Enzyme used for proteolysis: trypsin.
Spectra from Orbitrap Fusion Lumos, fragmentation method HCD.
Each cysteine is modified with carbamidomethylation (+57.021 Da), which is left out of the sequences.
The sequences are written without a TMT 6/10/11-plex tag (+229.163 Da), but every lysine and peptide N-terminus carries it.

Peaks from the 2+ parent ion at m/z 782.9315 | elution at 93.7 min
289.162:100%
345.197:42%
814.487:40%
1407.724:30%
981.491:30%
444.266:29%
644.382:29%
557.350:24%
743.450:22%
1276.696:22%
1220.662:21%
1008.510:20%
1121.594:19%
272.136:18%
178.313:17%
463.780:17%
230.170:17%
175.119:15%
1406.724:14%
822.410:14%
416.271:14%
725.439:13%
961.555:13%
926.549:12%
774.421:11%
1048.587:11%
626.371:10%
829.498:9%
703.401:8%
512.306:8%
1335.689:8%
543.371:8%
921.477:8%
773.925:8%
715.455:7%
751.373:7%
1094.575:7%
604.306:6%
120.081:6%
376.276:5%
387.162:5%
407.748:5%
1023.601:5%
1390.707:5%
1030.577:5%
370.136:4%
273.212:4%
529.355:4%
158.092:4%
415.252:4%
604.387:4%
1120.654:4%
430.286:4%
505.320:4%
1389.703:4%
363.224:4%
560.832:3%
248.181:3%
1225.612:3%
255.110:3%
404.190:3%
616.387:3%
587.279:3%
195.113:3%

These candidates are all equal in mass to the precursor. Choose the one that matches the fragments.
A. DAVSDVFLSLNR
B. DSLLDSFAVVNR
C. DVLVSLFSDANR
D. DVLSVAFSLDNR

D - DVLSVAFSLDNR. Matched b and y ions: 5 for A, 5 for B, 11 for C and 19 for D.

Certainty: 99%
Peak identities:
120.081 Imm-F
158.092 y1-NH3
175.119 y1
230.170 tag ion
272.136 y2-NH3
289.162 y2
345.197 b1
387.162 y3-NH3
404.190 y3
416.271 a2
444.266 b2
529.355 a3
557.350 b3
587.279 y5-NH3
604.306 y5
616.387 a4
626.371 b4-H2O
644.382 b4
715.455 a5
725.439 b5-H2O
743.450 b5
751.373 y6
773.925 precursor-H2O^2
774.421 precursor-NH3^2
814.487 b6
822.410 y7
921.477 y8
961.555 b7
1008.510 y9
1030.577 b8-H2O
1048.587 b8
1121.594 y10
1220.662 y11
1276.696 b10